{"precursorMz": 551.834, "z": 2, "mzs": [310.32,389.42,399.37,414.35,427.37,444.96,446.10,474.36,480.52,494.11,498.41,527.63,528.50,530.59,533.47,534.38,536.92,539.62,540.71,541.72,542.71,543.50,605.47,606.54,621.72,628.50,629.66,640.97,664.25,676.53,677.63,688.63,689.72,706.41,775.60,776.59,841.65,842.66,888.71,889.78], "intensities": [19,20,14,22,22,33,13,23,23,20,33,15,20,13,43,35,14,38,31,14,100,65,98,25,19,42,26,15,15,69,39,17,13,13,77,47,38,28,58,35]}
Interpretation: ITIVAPFVSR
Assignment confidence: confident, 99%
Chemical formula: C52H87N13O13
Calculated monoisotopic mass: 1101.6546 Da
Intensity explained: 56%
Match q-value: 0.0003
Neutral mass: 1101.653 Da
What each peak is: b3-H2O at 310.32; a4 at 399.37; b4 at 427.37; y8(2+) at 444.96; b5-H2O at 480.52; b5 at 498.41; precursor-H2O(2+) at 542.71; y5 at 605.47; y5 13C at 606.54; y6 at 676.53; y6 13C at 677.63; y7 at 775.60; y7 13C at 776.59; b8 at 841.65; y8 at 888.71; y8 13C at 889.78

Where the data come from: The sample was obtained from Selaginella moellendorffii. For digestion, trypsin was used. Analysis was carried out on Orbitrap Fusion Lumos. Low-resolution MS/MS; allow 0.5 m/z on fragment masses.